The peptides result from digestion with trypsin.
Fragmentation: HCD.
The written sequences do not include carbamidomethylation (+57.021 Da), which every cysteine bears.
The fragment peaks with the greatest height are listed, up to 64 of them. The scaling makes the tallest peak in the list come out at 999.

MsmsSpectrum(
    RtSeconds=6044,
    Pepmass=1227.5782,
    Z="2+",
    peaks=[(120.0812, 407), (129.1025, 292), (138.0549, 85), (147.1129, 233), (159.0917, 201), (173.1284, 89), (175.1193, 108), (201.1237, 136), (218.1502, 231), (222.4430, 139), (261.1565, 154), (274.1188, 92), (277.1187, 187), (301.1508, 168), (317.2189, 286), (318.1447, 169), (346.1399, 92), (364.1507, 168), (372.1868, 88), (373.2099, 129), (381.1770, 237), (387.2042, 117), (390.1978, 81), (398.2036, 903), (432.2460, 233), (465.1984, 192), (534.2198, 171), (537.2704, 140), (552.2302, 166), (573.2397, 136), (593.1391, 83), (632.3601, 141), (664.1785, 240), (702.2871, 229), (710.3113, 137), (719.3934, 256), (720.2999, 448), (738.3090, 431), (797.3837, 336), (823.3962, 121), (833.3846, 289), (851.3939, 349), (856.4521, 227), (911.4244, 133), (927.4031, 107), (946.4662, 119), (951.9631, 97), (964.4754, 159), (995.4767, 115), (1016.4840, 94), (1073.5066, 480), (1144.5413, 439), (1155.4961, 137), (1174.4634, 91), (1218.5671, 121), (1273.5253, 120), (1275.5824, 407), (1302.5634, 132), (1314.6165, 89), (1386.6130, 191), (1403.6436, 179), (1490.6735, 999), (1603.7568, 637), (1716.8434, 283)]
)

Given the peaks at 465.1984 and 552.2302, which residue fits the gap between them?
The peaks are 87.0318 apart, matching serine (S) with residue mass 87.0320.

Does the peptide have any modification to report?
Negative.

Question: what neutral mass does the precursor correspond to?
Taking the proton mass 1.00728 off the m/z and then multiplying by 2 gives 2453.142 Da.

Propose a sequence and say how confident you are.
TSFESWIISQMAGCHSSIDVAK
Confidence: 99%
Other possibilities: none in contention

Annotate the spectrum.
y1 (147.1129), y2 (218.1502), y3 (317.2189), y4 (432.2460), y6 (632.3601), y7 (719.3934), y8 (856.4521), y9 (1016.4840), y10 (1073.5066), y11 (1144.5413), y12 (1275.5824), y13 (1403.6436), y14 (1490.6735), y15 (1603.7568), y16 (1716.8434), y17²⁺ (951.9631), y18²⁺ (995.4767), b4 (465.1984), b5 (552.2302), b6 (738.3090), b7 (851.3939), b8 (964.4754), y1-H2O (129.1025), y2-NH3 (201.1237), y13-NH3 (1386.6130), b3-H2O (318.1447), b5-H2O (534.2198), b6-H2O (720.2999), b7-H2O (833.3846), b8-H2O (946.4662), a6 (710.3113), a7 (823.3962), precursor-H2O²⁺ (1218.5671), internal SW (274.1188), internal FE (277.1187), internal SFE-H2O (346.1399), internal SFE (364.1507), internal SWI (387.2042), immonium F (120.0812), immonium W (159.0917)